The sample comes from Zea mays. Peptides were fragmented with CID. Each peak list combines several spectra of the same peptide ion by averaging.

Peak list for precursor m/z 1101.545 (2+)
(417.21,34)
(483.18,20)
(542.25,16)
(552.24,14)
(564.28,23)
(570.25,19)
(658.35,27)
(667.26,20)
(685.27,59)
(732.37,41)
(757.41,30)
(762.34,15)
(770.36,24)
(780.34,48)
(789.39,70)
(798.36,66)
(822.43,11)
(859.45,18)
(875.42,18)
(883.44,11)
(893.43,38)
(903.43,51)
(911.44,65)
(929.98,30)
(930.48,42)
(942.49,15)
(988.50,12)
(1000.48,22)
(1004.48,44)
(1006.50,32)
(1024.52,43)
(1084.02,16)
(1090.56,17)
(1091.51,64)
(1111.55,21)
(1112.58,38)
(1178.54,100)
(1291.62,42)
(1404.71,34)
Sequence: TTYGFDILLSSTNGPAFNAGR (confident)
Chemical formula: C98H148N26O32; Monoisotopic mass: 2201.0753 Da; Explained intensity: 78%
Peak annotations: 417.21 y4, 564.28 y5, 732.37 y7, 789.39 y8, 903.43 y9, 1004.48 y10, 1091.51 y11, 1178.54 y12, 1291.62 y13, 1404.71 y14, 1000.48 y19^2+, 570.25 b5, 685.27 b6, 798.36 b7, 911.44 b8, 1024.52 b9, 1111.55 b10, 552.24 b5-H2O, 667.26 b6-H2O, 780.34 b7-H2O, 893.43 b8-H2O, 1006.50 b9-H2O, 542.25 a5, 770.36 a7, 883.44 a8, 483.18 int YGFD